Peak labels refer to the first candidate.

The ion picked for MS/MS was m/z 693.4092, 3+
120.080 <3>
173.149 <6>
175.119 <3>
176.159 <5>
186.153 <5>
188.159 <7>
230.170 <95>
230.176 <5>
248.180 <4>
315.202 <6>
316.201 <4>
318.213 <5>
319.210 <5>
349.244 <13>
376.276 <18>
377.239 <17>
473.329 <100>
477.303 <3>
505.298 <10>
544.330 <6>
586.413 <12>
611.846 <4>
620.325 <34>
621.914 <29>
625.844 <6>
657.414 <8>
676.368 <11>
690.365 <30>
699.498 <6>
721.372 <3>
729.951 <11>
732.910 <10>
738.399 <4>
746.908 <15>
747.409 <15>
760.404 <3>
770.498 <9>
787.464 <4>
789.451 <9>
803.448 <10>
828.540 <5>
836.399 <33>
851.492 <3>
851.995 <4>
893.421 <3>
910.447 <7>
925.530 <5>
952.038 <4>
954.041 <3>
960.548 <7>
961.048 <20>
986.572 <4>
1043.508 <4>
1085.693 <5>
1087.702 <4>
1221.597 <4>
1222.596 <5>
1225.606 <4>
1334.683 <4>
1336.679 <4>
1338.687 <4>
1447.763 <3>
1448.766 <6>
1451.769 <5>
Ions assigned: 376.28 = y1 +K[+229.1629], 473.33 = y2 +P, 586.41 = y3 +L, 699.50 = y4 +L, 828.54 = y5 +E, 621.91 = y7(2+) +GK[+229.1629], 729.95 = y9(2+) +TD, 787.46 = y10(2+) +D, 851.49 = y11(2+) +Q, 377.24 = b1 +[+229.1629]-F, 505.30 = b2 +Q, 620.33 = b3 +D, 721.37 = b4 +T, 836.40 = b5 +D, 893.42 = b6 +G, 625.84 = b7(2+) +K[+229.1629], 690.37 = b8(2+) +E, 746.91 = b9(2+) +L, 803.45 = b10(2+) +L, 738.40 = b9-17(2+), 349.24 = a1, 477.30 = a2, 544.33 = int GK[+229.1629]E, 657.41 = int GK[+229.1629]EL, 120.08 = immonium F, 230.17 = whole tag, 747.41 = b9(2+)+i, 852.00 = y11(2+)+i
Sequences that fit:
* [+229.1629]-FQDTDGK[+229.1629]ELLPK[+229.1629] | 99%
Mods: a TMT 6/10/11-plex tag on the N-terminus, a TMT 6/10/11-plex tag on K7 and a TMT 6/10/11-plex tag on K12; Precursor mass error: +1.4 ppm; Intensity explained: 71%; Bonds covered: 11 of 11; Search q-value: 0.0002; Observed mass: 2077.206 Da; Residues whose order the peaks leave open: none

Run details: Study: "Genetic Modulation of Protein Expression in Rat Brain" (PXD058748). The sample material stems from Rattus norvegicus. Sample details: material: whole brain. The digest was prepared with trypsin. Tandem mass spectra were obtained on Orbitrap Fusion by means of HCD fragmentation.